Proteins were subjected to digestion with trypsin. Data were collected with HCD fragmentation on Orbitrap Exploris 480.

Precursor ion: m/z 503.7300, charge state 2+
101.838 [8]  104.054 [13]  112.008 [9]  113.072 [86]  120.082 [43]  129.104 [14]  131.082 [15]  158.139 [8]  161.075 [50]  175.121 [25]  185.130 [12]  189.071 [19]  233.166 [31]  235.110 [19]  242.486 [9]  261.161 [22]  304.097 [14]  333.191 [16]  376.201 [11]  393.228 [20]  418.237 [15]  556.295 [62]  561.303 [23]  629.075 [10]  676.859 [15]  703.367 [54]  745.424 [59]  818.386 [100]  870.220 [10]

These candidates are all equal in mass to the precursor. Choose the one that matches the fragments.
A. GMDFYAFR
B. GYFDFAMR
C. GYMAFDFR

It is A, GMDFYAFR.

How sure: 99%
Peak identities: y1+ +R at 175.121 | y3+ +AF at 393.228 | y4+ +Y at 556.295 | y5+ +F at 703.367 | y6+ +D at 818.386 | b2+ +GM at 189.071 | b3+ +D at 304.097 | y3-NH3+ at 376.201 | a2+ at 161.075 | YA internal at 235.110 | imm M at 104.054 | imm F at 120.082